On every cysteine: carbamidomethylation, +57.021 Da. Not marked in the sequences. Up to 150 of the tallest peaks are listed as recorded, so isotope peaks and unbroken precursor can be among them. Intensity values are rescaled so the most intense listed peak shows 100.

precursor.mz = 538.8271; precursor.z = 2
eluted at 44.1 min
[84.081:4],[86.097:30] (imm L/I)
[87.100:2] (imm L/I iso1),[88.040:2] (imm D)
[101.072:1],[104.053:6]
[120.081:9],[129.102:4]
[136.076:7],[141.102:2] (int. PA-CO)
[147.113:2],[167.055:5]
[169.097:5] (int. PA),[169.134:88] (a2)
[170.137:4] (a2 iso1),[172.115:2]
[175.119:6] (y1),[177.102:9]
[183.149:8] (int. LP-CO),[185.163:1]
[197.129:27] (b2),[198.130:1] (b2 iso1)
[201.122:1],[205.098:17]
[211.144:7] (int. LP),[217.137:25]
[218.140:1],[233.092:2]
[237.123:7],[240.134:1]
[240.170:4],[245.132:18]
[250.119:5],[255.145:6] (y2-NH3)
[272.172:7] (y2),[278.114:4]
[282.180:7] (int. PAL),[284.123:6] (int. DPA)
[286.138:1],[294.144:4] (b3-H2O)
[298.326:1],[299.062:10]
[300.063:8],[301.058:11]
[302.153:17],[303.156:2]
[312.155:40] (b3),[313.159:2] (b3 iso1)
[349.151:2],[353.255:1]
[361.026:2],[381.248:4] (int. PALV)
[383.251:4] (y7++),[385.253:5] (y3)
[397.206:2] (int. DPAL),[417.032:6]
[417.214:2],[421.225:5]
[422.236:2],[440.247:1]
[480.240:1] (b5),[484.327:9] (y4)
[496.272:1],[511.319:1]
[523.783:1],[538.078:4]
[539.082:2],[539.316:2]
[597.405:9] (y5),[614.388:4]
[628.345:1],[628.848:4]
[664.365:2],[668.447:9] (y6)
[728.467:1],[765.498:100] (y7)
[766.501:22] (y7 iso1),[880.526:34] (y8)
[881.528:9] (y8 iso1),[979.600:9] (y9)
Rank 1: PVDPALVLPR
Confidence in the match: 99%
Chemical formula: C50H85N13O13
Theoretical neutral mass: 1075.6390 Da
Explained intensity: 67%
Bonds covered: 9 of 9
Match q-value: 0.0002
Observed mass: 1075.640 Da
Residues the ladder does not order: none

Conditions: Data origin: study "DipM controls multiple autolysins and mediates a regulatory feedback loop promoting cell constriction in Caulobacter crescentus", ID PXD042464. In terms of species, the sample is from Caulobacter vibrioides. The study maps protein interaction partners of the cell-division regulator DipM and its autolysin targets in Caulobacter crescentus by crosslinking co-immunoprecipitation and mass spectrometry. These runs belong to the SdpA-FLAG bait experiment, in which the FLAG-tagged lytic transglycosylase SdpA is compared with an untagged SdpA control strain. Sample conditions: strain: NA1000 derivative; material: cells; extract: anti-FLAG co-immunoprecipitation after formaldehyde crosslinking. Protease used: trypsin. The instrument was Q Exactive Plus, and the fragmentation method was HCD.